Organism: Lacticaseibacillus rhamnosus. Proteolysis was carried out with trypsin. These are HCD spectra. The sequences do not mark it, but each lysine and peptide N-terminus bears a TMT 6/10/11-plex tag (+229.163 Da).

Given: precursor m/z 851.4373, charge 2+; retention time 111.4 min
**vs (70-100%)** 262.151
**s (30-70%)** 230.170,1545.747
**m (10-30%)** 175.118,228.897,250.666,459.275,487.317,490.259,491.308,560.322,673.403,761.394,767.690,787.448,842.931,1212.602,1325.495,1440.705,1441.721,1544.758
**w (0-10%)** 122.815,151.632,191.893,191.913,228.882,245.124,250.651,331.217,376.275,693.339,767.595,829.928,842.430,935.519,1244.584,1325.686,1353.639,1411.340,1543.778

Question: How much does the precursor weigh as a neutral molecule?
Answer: 1700.860 Da. Working: subtract the proton mass 1.00728 from the m/z, then multiply by 2.

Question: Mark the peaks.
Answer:
- 175.118: y(1)
- 230.170: cleaved tag
- 245.124: y(2)-17
- 262.151: y(2)
- 331.217: b(1)
- 459.275: b(2)
- 490.259: y(4)
- 560.322: b(3)
- 673.403: b(4)
- 787.448: b(5)
- 842.430: precursor-18(2+)
- 1212.602: b(8)
- 1325.686: b(9)
- 1353.639: y(11)-18
- 1440.705: b(10)

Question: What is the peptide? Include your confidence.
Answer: TQTLNFYDLDSR (0.99)

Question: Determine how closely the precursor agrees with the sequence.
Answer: Error +1.6 ppm vs. calculated m/z 851.4359.

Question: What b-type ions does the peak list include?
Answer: b1, b2, b3, b4, b5, b8, b9 and b10.